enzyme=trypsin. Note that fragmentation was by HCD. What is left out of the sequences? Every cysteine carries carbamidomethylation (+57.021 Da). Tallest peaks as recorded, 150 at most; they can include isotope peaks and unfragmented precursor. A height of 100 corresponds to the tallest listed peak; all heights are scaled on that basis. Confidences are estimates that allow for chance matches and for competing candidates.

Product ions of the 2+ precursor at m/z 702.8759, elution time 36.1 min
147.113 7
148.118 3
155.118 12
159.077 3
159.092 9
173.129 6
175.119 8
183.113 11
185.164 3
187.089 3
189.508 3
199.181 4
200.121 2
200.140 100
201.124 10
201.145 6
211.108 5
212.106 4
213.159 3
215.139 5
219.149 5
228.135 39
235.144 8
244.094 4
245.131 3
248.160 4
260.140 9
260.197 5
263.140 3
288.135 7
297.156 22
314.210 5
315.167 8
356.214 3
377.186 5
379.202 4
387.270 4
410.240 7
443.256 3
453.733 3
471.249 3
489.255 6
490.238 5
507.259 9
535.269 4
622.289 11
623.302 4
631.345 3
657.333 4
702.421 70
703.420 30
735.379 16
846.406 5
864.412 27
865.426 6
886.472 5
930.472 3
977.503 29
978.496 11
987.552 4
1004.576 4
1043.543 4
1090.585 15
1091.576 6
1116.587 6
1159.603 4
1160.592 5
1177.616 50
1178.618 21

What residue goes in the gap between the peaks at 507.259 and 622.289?
Peak-to-peak difference 115.030; matches aspartate (D), residue mass 115.027.

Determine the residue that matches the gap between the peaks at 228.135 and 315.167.
The spacing comes out at 87.032. That corresponds to serine (S), residue mass 87.032.

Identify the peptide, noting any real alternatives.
{"NISLLELDQMTK": "secure"}

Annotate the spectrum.
- y1, 147.11
- internal-IS-CO, 173.13
- internal-IS-H2O, 183.11
- a2, 200.14
- internal-IS, 201.12
- a2+i, 201.15
- b2-NH3, 211.11
- b2, 228.14
- internal-DQ, 244.09
- y2, 248.16
- b3-H2O, 297.16
- internal-ISL, 314.21
- b3, 315.17
- y3, 379.20
- b4-H2O, 410.24
- internal-LELD, 471.25
- y8^2, 489.26
- y4-NH3, 490.24
- y4, 507.26
- y5, 622.29
- y6, 735.38
- y7-H2O, 846.41
- y7, 864.41
- y8, 977.50
- y9, 1090.59
- y10-H2O, 1159.60
- y10-NH3, 1160.59
- y10, 1177.62
- y10+i, 1178.62

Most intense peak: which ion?
The peak at m/z 200.140 is assigned to a2, which represents the first 2 residues (NI), charge 1+, minus CO.

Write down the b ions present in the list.
b2 and b3.

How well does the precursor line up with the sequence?
Against the calculated m/z of 702.8738, the error is +3.0 ppm.

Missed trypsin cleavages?
No, none.